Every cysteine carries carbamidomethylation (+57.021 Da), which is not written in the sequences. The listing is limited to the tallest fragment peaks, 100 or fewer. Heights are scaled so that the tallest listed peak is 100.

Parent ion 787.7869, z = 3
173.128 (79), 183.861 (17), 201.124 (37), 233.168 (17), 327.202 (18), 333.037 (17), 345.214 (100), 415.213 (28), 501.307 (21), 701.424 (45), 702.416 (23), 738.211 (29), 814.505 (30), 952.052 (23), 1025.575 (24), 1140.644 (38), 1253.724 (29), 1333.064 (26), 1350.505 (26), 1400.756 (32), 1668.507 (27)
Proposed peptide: TVLEAIDRLELFFLSLGVPTK
Estimated confidence: probable, 90%
Modified residues: none
Precursor error: +1.4 ppm
Explained intensity: 58%
Bonds covered: 7 of 20
Source protein: Alcohol dehydrogenase, iron-dependent (ANACAC_01604, B0MDG1)
Precursor neutral mass: 2360.339 Da
Ion assignments:
- y3, 345.214
- a2, 173.128
- y7, 701.424
- b10, 1140.644
- b2, 201.124
- y8, 814.505
- b11, 1253.724
- y5, 501.307
- y3-H2O, 327.202

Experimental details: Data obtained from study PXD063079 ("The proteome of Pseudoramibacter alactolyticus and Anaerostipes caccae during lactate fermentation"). Species in the dataset: Anaerostipes caccae and Pseudoramibacter alactolyticus. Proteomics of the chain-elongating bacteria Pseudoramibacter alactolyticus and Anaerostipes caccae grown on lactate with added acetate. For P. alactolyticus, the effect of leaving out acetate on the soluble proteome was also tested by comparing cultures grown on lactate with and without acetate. The sample: material: cells; time: mid-exponential phase. Digestion of the proteins employed trypsin. Measured on Q Exactive (HCD).